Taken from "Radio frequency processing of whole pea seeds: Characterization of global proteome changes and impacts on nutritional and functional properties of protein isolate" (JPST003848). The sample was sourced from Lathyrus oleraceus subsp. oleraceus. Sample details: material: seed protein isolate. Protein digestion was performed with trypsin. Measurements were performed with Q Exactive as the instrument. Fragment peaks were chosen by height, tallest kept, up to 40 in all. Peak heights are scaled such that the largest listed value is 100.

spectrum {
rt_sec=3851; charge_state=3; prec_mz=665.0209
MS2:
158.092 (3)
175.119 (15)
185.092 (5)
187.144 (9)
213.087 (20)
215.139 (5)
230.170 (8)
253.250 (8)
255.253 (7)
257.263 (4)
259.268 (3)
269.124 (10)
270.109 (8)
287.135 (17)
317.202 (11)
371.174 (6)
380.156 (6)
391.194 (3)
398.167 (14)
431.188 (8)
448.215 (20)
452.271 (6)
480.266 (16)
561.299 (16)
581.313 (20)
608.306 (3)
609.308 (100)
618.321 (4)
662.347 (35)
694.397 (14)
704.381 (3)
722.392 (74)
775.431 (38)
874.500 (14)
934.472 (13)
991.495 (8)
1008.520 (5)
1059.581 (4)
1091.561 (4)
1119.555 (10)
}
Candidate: [+229.1629]-SYELPDGQVITIGSER [0.99]
Modifications: a TMT 6/10/11-plex tag on the N-terminus | Molecular formula: C84[13C]4H142N21[15N]O30 | Calculated monoisotopic mass: 1992.0367 Da | Error: +2.1 ppm | Protein match: Actin (KIW84_015779, A0A9D5BRJ8) | Location: 241-256
Fragment matches: 175.119 = y1, 391.194 = y3, 448.215 = y4, 561.299 = y5, 662.347 = y6, 775.431 = y7, 874.500 = y8, 1059.581 = y10, 317.202 = b1, 480.266 = b2, 609.308 = b3, 722.392 = b4, 934.472 = b6, 991.495 = b7, 1119.555 = b8, 158.092 = y1-NH3, 287.135 = y2-NH3, 431.188 = y4-NH3, 704.381 = b4-H2O, 452.271 = a2, 581.313 = a3, 694.397 = a4, 1091.561 = a8, 185.092 = int PD-CO, 187.144 = int IT-CO, 213.087 = int PD, 215.139 = int IT, 270.109 = int PDG, 398.167 = int PDGQ, 230.170 = intact tag